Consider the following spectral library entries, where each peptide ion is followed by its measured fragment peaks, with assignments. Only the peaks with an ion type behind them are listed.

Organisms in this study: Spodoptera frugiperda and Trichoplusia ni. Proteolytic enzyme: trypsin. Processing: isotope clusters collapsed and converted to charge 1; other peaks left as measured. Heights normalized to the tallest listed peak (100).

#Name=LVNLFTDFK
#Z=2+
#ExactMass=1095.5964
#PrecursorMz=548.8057
185.165, 100 <a2>
294.182, 48 <y2>
120.081, 38 <F immonium>
147.113, 30 <y1>
884.451, 28 <y7>
213.160, 26 <b2>
657.324, 25 <y5>
200.139, 24 <internal NL-CO>
129.102, 23 <y1-H2O>
510.258, 20 <y4>
327.203, 17 <b3>
228.134, 16 <internal NL>
130.086, 15 <y1-NH3>
375.203, 14 <internal NLF>
364.150, 13 <internal FTD>
409.208, 12 <y3>
770.410, 10 <y6>
277.154, 10 <y2-NH3>
867.424, 8 <y7-NH3>
214.119, 7 <internal VN>
346.139, 6 <internal FTD-H2O>
END
Assignment confidence: 0.99